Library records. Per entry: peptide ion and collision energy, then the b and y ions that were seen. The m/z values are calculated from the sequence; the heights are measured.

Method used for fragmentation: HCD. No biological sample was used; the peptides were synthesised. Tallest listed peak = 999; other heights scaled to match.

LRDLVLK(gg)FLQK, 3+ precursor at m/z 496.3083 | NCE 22
147.113 370 y1
249.655 30 b4++
270.192 20 b2
275.171 210 y2
299.190 70 b5++
355.732 70 b6++
385.219 50 b3
388.255 180 y3
389.235 270 y5++
445.777 500 y6++
476.801 490 b7++
495.311 50 y7++
498.303 350 b4
535.324 659 y4
550.335 150 b8++
551.853 30 y8++
597.372 999 b5
606.877 250 b9++
670.906 460 b10++
710.456 559 b6
777.462 480 y5
890.546 310 y6
952.594 60 b7
1099.662 20 b8

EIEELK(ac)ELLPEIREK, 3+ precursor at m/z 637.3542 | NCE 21
243.134 100 b2
372.177 30 b3
386.222 290 y6++
442.764 140 y7++
499.306 70 y8++
563.827 300 y9++
648.880 719 y10++
705.422 639 y11++
769.943 769 y12++
771.436 150 y6
784.409 10 b6
834.464 999 y13++
884.520 20 y7
891.006 10 y14++
913.451 20 b7
1026.535 20 b8

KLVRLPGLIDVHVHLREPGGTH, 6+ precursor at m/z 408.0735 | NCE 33
156.077 999 y1
234.614 20 y5++
242.186 20 b2
249.182 40 b4++
257.124 60 y2
305.724 110 b5++
314.146 30 y3
354.250 20 b6++
368.197 20 y10+++
371.167 50 y4
377.186 40 y7++
382.761 779 b7++
413.883 759 y11+++
433.728 130 y8++
439.303 390 b8++
446.906 220 y12+++
468.220 130 y5
485.248 490 y13+++
497.356 60 b4
502.257 519 y9++
522.943 110 y14+++
551.791 380 y10++
610.440 70 b5
620.321 190 y11++
669.855 40 y12++
727.368 50 y13++
753.364 40 y7
764.514 220 b7
866.448 90 y8
877.598 20 b8
1003.507 80 y9
1102.575 20 y10

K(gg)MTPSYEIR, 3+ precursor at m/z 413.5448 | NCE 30
175.119 440 y1
238.120 30 b3++
288.203 919 y2
290.658 60 y4++
374.186 470 b2
382.701 460 y6++
417.246 839 y3
433.224 30 y7++
475.233 699 b3
580.309 869 y4
659.318 130 b5
667.341 979 y5
764.394 999 y6
822.381 30 b6
865.441 50 y7

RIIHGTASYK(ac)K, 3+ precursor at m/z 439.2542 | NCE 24
147.113 170 y1
260.671 999 b4++
270.192 40 b2
289.182 490 b5++
317.218 190 y2
339.706 470 b6++
375.224 210 b7++
383.277 689 b3
398.714 30 y7++
418.741 170 b8++
467.243 120 y8++
480.282 120 y3
500.272 40 b9++
520.335 400 b4
567.314 480 y4
577.357 60 b5
585.325 170 b10++
638.351 579 y5
739.398 290 y6
796.420 589 y7
999.537 80 b9

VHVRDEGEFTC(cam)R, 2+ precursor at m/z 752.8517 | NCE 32
175.119 549 y1
237.135 999 b2
336.203 460 b3
492.304 230 b4
583.266 480 y4
585.254 190 y9++
607.331 460 b5
634.788 280 y10++
736.374 450 b6
769.330 519 y6
898.372 519 y7
922.438 569 b8
1013.399 529 y8

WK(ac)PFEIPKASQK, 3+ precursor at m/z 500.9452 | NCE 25
147.113 40 y1
329.698 100 y6++
357.192 210 b2
386.240 50 y7++
433.241 20 y4
524.295 20 y9++
572.822 999 y10++
657.874 120 y11++
658.388 180 y6
730.356 60 b5
771.472 20 y7
843.440 30 b6
900.515 30 y8

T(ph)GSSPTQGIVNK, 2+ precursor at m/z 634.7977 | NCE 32
147.113 170 y1
239.043 70 b2
261.156 490 y2
326.075 30 b3
360.224 320 y3
380.222 10 y7++
428.748 280 y8++
472.264 150 y9++
473.308 50 y4
530.330 270 y5
658.388 120 y6
759.436 160 y7
856.489 999 y8
943.521 460 y9
1030.553 30 y10
1087.574 70 y11

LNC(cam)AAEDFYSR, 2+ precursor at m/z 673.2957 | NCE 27
175.119 50 y1
228.134 490 b2
262.151 140 y2
388.165 340 b3
425.214 160 y3
459.202 80 b4
530.239 50 b5
559.732 380 y9++
572.283 280 y4
616.754 130 y10++
659.282 20 b6
687.310 390 y5
774.309 10 b7
816.352 569 y6
887.389 999 y7
958.427 669 y8
1118.457 599 y9
1232.500 60 y10

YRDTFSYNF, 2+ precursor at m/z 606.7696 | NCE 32
166.086 460 y1
280.129 280 y2
320.172 50 b2
385.677 40 b6++
435.199 80 b3
443.193 20 y3
467.209 10 b7++
536.246 130 b4
683.315 380 b5
770.347 999 b6
933.410 669 b7
1047.453 490 b8

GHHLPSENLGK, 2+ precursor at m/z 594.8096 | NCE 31
147.113 60 y1
195.088 380 b2
204.134 150 y2
317.218 50 y3
332.147 330 b3
431.261 70 y4
436.704 50 b8++
445.231 250 b4
497.769 180 y9++
560.304 30 y5
566.299 40 y10++
647.336 40 y6
744.389 999 y7
758.358 10 b7
857.473 330 y8
872.401 50 b8
985.485 50 b9
994.532 290 y9
1042.506 30 b10